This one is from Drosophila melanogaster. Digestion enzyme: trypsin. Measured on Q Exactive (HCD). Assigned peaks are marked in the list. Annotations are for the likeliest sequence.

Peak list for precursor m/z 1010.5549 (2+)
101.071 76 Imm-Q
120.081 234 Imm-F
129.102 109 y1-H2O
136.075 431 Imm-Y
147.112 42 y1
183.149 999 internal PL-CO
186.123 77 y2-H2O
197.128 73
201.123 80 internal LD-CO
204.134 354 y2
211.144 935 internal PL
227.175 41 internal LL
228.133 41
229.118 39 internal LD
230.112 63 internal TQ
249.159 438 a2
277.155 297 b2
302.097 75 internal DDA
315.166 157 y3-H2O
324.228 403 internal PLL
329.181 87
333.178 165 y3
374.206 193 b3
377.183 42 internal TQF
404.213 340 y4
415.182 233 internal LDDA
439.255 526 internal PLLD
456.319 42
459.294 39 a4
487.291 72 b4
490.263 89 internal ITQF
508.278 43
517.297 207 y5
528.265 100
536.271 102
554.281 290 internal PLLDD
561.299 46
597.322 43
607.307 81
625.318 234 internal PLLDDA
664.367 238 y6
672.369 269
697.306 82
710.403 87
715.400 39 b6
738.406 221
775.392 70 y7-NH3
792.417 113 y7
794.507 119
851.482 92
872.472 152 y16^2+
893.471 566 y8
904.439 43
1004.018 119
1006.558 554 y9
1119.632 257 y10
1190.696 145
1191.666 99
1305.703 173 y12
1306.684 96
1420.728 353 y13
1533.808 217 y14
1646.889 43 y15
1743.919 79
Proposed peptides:
1. LYPLLDDAIITQFLAEGK, probability 0.99
Theoretical neutral mass: 2019.0928 Da | Precursor error: +1.2 ppm | Backbone bonds with an ion: 15 of 17 | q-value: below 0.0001 | From protein: Importin subunit beta (Fs(2)Ket, O18388) | Species: Drosophila melanogaster | Measured neutral mass: 2019.095 Da | Residues whose order the peaks leave open: L1-Y2, D7-A8